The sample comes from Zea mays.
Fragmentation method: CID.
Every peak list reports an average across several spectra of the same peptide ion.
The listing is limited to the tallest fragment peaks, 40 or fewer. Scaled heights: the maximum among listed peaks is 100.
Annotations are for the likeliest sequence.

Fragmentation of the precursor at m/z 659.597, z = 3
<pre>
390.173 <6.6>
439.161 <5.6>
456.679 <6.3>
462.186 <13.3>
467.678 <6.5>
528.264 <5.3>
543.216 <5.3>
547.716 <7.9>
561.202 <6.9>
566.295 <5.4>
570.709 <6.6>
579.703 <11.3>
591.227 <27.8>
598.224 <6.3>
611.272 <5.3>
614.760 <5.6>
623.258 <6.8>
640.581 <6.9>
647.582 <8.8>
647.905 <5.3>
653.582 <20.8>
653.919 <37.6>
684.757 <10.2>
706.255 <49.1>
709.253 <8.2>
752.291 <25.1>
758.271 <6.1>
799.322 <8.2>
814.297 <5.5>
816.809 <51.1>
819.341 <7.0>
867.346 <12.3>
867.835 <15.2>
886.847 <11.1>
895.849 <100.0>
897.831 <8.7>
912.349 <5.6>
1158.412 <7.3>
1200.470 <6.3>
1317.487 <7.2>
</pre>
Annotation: {"b8-H2O 2+": 390.173, "b9 2+": 456.679, "y4": 462.186, "y8 2+": 467.678, "b6": 561.202, "b11-H2O 2+": 570.709, "b11 2+": 579.703, "y5": 591.227, "y17 3+": 640.581, "prec-H2O 3+": 653.582, "prec-NH3 3+": 653.919, "b13-H2O 2+": 684.757, "y6": 706.255, "y13 2+": 752.291, "b14 2+": 758.271, "y14 2+": 816.809, "y7": 819.341, "y15 2+": 867.346, "y15 2+ isotope": 867.835, "y16-H2O 2+": 886.847, "y16 2+": 895.849, "b9": 912.349, "b11": 1158.412, "y11": 1317.487}
Putative IDs:
* GEGTESVHDMDIDEDN(deam)GR	99%
Chemical formula: C76H117N23O37S; Intensity explained: 81%; Backbone bonds with an ion: 13 of 17; Order not fixed by the main ion series: H8-D9, D15-R18